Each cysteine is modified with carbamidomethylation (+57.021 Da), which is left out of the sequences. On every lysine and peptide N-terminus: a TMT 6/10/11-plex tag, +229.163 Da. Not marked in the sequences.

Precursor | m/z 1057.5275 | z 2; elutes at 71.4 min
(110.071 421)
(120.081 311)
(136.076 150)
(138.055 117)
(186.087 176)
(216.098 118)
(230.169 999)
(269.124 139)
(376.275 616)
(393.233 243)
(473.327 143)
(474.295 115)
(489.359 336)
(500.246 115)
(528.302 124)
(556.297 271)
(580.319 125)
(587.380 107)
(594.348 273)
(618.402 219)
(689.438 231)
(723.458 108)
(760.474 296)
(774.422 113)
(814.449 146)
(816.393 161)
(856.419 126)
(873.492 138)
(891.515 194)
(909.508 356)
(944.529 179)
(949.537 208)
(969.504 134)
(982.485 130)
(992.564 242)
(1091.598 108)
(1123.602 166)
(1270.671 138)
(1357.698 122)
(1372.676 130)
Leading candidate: YYWGGLYSWDMSK - near certain, 99%
Modified residues: only the fixed ones | Chemical formula: C96[13C]8H142N18[15N]2O25S | Monoisotopic mass: 2113.0385 Da | Mass error: +0.9 ppm | Explained intensity: 37% | Bond coverage: 8 of 12 | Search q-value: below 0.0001 | Taxon: Mus musculus | Measured neutral mass: 2113.040 Da | Residues whose order the peaks leave open: S8-D10, M11-S12
Fragment annotation: cleaved tag 230.169; y1 376.275; y3 594.348; b2 556.297; b1 393.233; Y immonium 136.076; b6 969.504; y6 982.485; y10 1372.676; b5 856.419; a2 528.302

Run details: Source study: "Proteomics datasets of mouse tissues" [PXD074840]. The sample was obtained from Mus musculus. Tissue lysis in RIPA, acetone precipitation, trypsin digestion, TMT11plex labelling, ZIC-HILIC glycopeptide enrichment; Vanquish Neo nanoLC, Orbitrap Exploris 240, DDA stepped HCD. Sample conditions: strain: C57BL/6N; sex: male and female mixed in TMT set. Digestion of the proteins employed trypsin. Spectra were recorded on Orbitrap Exploris 240 using HCD fragmentation.